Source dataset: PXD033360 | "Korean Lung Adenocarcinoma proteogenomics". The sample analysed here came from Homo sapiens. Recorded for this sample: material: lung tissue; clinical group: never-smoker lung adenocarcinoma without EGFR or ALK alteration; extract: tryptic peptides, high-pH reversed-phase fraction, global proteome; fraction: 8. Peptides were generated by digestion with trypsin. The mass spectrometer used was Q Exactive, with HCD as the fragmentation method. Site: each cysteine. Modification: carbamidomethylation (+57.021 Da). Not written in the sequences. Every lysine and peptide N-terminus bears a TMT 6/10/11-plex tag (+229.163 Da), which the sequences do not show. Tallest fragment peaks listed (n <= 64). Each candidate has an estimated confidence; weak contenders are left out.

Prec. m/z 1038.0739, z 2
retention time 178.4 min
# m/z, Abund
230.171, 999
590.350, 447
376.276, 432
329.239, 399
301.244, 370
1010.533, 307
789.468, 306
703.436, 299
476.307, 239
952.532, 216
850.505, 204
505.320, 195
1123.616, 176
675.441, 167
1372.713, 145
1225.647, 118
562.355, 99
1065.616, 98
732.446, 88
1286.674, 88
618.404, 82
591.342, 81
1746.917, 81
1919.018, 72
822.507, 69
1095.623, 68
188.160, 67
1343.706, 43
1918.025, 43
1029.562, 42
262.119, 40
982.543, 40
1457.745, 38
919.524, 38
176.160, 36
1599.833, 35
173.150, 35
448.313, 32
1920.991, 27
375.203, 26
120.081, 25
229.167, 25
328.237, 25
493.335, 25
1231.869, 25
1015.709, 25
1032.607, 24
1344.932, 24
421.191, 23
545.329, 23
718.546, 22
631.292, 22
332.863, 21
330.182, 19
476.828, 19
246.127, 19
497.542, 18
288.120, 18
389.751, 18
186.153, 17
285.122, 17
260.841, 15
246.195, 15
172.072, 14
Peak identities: y1 at 376.28, y2 at 505.32, y3 at 618.40, y4 at 732.45, y5 at 789.47, y6 at 952.53, y7 at 1065.62, y8 at 1225.65, y9 at 1372.71, y11 at 1599.83, y12 at 1746.92, b1 at 329.24, b2 at 476.31, b3 at 590.35, b4 at 703.44, b5 at 850.51, b6 at 1010.53, b7 at 1123.62, b8 at 1286.67, b9 at 1343.71, b10 at 1457.75, a1 at 301.24, a2 at 448.31, a3 at 562.36, a4 at 675.44, a5 at 822.51, a6 at 982.54, a7 at 1095.62, prec-NH3++ at 1029.56, int(GN) at 172.07, int(FN) at 262.12, int(FNL) at 375.20, int(LFC) at 421.19, F immonium at 120.08, tag ion at 230.17
Plausible peptides: {"VFNLFCLYGNIEK": "99%"}
Mods: only the fixed ones | Formula: C92[13C]8H153N19[15N]2O24S | Calculated mass: 2074.1327 Da | From protein: Heterogeneous nuclear ribonucleoprotein L-like (HNRNPLL, Q8WVV9) | Residues: 352-364 | Residues whose order the peaks leave open: none